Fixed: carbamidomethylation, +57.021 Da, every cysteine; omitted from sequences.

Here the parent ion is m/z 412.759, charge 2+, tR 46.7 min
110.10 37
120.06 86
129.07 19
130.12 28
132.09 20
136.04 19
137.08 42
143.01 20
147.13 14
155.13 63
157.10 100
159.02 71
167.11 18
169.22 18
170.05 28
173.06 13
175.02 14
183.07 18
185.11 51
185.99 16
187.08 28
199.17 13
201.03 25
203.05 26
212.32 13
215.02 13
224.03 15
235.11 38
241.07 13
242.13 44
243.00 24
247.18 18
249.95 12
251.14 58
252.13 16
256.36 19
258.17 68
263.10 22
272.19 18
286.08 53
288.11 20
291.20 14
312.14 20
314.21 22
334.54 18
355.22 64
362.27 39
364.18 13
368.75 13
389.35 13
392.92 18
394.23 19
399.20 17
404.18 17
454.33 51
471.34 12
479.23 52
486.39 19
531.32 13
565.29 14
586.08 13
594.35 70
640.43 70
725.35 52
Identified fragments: y1-H2O (137.08); y1 (155.13); a2 (157.10); immonium W (159.02); b2-H2O (167.11); b2 (185.11); y2 (242.13); y3 (355.22); y4 (454.33); b5-H2O (565.29); y5 (640.43)
Match: ALWVISK[+8.0142]
P(correct): 99%
Theoretical neutral mass: 823.5047 Da
Backbone bonds with an ion: 5 of 6
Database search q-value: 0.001
Protein match: Telomere-associated protein RIF1 (RIF1, Q5UIP0)
Protein positions: 119-125
Protein's organism: Homo sapiens

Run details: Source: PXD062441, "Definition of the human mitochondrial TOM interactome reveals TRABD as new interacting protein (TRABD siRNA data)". Sample from Homo sapiens. Protease used: trypsin. These are HCD spectra acquired on Orbitrap Ascend. Fragments were measured at unit resolution, so match them within 0.5 m/z.